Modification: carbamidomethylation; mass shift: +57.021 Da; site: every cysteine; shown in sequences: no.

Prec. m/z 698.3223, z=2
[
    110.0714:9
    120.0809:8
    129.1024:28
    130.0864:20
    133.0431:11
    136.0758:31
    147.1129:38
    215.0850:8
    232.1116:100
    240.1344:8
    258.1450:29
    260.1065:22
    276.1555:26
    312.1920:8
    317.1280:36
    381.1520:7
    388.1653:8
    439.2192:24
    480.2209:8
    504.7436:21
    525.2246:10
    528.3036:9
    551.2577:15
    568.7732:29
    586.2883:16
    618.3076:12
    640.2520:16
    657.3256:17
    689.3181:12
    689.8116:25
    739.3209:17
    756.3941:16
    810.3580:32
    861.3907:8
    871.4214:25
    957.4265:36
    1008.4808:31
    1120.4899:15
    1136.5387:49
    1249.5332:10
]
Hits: {"CVGAHDVAFYEK": "almost certain, 99%"}
Modified residues: only the fixed ones
Calculated mass: 1394.6289 Da
Mass error: +0.8 ppm
Intensity explained: 93%
Cleavages seen: 11 of 11
Stretches of unproven order: none
Identified fragments:
immonium H: 110.0714
immonium F: 120.0809
y1-H2O: 129.1024
y1-NH3: 130.0864
a1: 133.0431
immonium Y: 136.0758
y1: 147.1129
a2: 232.1116
y2-H2O: 258.1450
b2: 260.1065
y2: 276.1555
b3: 317.1280
int(GAHD): 381.1520
b4: 388.1653
y3: 439.2192
y8++: 504.7436
b5: 525.2246
y10++: 568.7732
y4: 586.2883
y11++: 618.3076
b6: 640.2520
y5: 657.3256
parent-H2O++: 689.3181
parent-NH3++: 689.8116
b7: 739.3209
y6: 756.3941
b8: 810.3580
y7: 871.4214
b9: 957.4265
y8: 1008.4808
b10: 1120.4899
y10: 1136.5387
b11: 1249.5332

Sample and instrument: Species listed for the study: Sulfurospirillum multivorans and Sulfurospirillum cavolei NBRC 109482. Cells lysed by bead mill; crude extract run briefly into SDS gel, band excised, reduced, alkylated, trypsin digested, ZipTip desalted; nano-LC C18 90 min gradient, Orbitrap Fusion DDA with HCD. Sample conditions: material: cells; extract: crude extract, short SDS gel cleanup. Proteolytic enzyme: trypsin. Fragmentation was carried out by HCD, with Orbitrap Fusion as the instrument.